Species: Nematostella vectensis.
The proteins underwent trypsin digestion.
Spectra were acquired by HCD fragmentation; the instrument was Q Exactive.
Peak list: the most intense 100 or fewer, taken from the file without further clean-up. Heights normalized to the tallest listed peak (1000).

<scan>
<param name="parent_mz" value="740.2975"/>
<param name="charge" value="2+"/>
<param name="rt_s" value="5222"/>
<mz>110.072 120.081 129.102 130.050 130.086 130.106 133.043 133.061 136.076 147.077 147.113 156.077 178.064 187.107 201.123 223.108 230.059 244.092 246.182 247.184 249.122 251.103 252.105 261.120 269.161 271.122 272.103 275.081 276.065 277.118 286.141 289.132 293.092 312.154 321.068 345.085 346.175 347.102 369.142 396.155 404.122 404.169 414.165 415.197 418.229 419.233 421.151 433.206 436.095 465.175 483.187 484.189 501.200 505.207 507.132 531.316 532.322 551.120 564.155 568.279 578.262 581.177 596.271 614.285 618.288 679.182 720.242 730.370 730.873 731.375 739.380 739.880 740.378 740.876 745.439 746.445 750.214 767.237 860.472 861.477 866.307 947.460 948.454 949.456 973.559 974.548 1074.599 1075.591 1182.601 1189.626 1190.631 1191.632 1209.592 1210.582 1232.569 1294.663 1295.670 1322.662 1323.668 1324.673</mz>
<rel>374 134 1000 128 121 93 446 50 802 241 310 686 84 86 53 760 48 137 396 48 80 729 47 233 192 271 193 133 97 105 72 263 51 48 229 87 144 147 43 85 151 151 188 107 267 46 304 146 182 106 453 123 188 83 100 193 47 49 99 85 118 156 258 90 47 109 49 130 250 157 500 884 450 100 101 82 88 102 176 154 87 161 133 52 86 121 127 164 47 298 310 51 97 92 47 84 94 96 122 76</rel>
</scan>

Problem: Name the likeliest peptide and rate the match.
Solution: SYYSIVADC(+57.02)C(+57.02)NQ (99%)

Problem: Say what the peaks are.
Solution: 147.077 y1, 261.120 y2, 421.151 y3, 581.177 y4, 767.237 y6, 866.307 y7, 251.103 b2, 414.165 b3, 501.200 b4, 614.285 b5, 130.050 y1-NH3, 244.092 y2-NH3, 404.122 y3-NH3, 564.155 y4-NH3, 679.182 y5-NH3, 750.214 y6-NH3, 396.155 b3-H2O, 483.187 b4-H2O, 596.271 b5-H2O, 223.108 a2, 286.141 internal-VAD, 347.102 internal-ADC(+57.02), 436.095 internal-DC(+57.02)C(+57.02), 507.132 internal-ADC(+57.02)C(+57.02), 133.043 imm. C(cam), 136.076 imm. Y, 252.105 b2 iso1, 484.189 b4-H2O iso1

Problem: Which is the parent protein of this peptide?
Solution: N.vectensis toxin 1 5 (v1g113166, P0CH46), residues 74 to 85; the same sequence is also encoded elsewhere (other genes: 4).

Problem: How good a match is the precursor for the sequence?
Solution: Computed m/z 740.2976, giving -0.1 ppm error.

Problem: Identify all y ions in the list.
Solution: y1, y2, y3, y4, y6 and y7.